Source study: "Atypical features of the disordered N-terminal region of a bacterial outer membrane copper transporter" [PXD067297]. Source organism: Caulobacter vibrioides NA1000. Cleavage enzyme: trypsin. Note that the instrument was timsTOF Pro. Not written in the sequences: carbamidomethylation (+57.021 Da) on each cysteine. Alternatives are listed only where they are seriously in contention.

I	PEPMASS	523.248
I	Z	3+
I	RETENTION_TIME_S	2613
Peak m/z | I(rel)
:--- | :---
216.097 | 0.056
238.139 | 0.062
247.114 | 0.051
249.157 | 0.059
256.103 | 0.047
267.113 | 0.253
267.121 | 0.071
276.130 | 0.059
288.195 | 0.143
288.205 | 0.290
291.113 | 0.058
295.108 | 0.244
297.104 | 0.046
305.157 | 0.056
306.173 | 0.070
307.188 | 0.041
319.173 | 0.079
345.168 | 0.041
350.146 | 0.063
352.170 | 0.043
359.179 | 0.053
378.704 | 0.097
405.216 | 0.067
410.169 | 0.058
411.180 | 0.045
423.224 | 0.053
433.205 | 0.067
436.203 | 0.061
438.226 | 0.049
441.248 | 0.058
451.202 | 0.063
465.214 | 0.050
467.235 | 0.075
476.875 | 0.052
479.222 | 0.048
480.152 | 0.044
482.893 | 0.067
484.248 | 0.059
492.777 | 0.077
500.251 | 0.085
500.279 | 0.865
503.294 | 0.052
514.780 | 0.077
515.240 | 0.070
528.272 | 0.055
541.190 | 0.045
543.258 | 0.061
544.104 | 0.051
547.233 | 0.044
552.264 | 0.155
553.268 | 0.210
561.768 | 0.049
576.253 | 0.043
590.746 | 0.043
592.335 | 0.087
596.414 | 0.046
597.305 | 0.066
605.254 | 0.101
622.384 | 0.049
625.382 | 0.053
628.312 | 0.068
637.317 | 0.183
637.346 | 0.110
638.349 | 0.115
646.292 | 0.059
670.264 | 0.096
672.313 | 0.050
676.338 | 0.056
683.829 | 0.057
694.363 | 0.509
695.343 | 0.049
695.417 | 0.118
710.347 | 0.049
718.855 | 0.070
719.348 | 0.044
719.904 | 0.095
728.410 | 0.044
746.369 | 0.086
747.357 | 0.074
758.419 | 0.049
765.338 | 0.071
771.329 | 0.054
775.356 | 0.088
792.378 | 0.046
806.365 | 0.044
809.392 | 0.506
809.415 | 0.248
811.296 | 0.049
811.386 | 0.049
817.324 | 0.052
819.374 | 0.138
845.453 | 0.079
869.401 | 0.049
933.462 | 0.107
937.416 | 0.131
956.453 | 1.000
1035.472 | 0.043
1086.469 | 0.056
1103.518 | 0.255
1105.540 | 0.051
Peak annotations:
- 288.205: y(2)
- 500.279: y(4)
- 637.346: y(5)
- 319.173: y(5)++
- 694.363: y(6)
- 809.392: y(7)
- 956.453: y(8)
- 1103.518: y(9)
- 552.264: y(9)++
- 637.317: y(11)++
- 718.855: y(12)++
- 295.108: b(2)
- 465.214: b(4)
- 543.258: y(9)-H2O++
- 628.312: y(11)-H2O++
- 710.347: y(12)-NH3++
- 267.113: a(2)
- 350.146: internal HPD
- 410.169: internal FFD
Rank 1: MYGIFFDGHPDLR
Chance of being right: 99%
Modified residues: none
Elemental formula: C73H102N18O19S
Matched intensity: 47%
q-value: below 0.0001
Taxon: Caulobacter vibrioides
Termini: one end was not made by the enzyme
Residues the ladder does not order: G3-I4, P10-D11, L12-R13